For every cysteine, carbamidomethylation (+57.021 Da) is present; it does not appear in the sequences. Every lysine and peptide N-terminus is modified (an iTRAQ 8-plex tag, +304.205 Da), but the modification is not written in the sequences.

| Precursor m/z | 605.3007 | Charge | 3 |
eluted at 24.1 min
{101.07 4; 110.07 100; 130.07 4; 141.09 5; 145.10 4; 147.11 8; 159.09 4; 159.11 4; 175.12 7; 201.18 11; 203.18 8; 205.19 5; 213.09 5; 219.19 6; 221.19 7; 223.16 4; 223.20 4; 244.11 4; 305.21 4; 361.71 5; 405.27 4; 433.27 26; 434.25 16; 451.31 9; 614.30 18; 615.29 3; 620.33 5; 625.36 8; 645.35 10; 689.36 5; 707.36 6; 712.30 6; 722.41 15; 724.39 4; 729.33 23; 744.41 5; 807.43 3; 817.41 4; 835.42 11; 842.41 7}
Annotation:
* 101.07 = immonium Q
* 110.07 = immonium H
* 159.09 = immonium W
* 175.12 = y(1)
* 305.21 = tag ion
* 434.25 = b(1)
* 614.30 = y(6)
* 620.33 = b(2)
* 689.36 = b(3)-H2O
* 707.36 = b(3)
* 712.30 = y(7)-NH3
* 729.33 = y(7)
* 807.43 = a(4)
* 817.41 = b(4)-H2O
* 835.42 = b(4)
* 842.41 = y(8)
Hits:
1) EWSQHIN[Deamidated]GASHSR | 98%
Mods: deamidation on N7
Chemical formula: C70[13C]7H116N25[15N]O25
Calculated mass: 1812.8810 Da
Precursor error: -0.4 ppm
Share of listed intensity explained: 57%
Backbone bonds with an ion: 8 of 12
Source protein: Matrin-3 (MATR3, A0A8C2PFC6)
Protein's organism: Capra hircus
Order not shown by the fragments: G8-S12

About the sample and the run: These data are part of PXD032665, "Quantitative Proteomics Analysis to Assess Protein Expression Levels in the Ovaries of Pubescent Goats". In terms of species, the sample is from Capra hircus. Experimental condition: strain: Anhui white goat; material: ovary; itraq mix: prepubertal and pubertal ovaries. Protease used: trypsin. Spectra from Q Exactive HF.